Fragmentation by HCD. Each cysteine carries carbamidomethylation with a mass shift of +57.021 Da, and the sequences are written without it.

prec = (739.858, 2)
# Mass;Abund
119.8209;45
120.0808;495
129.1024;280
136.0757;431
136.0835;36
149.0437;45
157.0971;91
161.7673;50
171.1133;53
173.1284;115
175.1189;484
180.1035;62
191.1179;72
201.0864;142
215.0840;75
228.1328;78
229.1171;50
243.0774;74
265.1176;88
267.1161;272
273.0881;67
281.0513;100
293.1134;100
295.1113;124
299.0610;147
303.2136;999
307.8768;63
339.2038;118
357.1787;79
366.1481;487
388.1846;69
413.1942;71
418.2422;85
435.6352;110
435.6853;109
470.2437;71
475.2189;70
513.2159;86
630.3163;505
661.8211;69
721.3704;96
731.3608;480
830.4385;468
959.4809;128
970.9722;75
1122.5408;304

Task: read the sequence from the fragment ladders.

A neutral mass of 1477.701 Da follows from the precursor at m/z 739.858 with charge 2+.

y ladder (C-terminus first), start = water + proton (19.018):
y1 175.1189: +156.1011 = R
y2 303.2136: +128.0947 = K
y3 418.2422: +115.0286 = D
y5 630.3163: +212.0741 = a gap, perhaps D + P
y6 731.3608: +101.0445 = T
y7 830.4385: +99.0777 = V
y8 959.4809: +129.0424 = E
y9 1122.5408: +163.0599 = Y
From: last y ion; to: whole peptide (MH+); difference: 356.17 = an unresolved gap

b ladder (N-terminus first), start = proton (1.007):
b 157.0971: +156.0898 = a gap, perhaps R, or G + V
b 228.1328: +71.0357 = A
b 357.1787: +129.0459 = E

These steps get as far as [gap 156.0898]AEYEVT[gap 212.0741]DKR, leaving the gaps open.

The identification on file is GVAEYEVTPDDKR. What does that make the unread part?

Gap 156.0898 -> GV (156.090)
Gap 212.0741 -> PD (212.080)
Calculated mass 1477.705 Da; observed 1477.701 Da.

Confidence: 0.99
Explained peaks: 129.1024 [a2], 136.0757 [imm(Y)], 157.0971 [b2], 171.1133 [VA internal], 175.1189 [y1], 201.0864 [AE internal], 228.1328 [b3], 229.1171 [EV internal], 265.1176 [EY-CO internal], 293.1134 [EY internal], 303.2136 [y2], 357.1787 [b4], 418.2422 [y3], 630.3163 [y5], 661.8211 [y11^2], 731.3608 [y6], 830.4385 [y7], 959.4809 [y8], 1122.5408 [y9]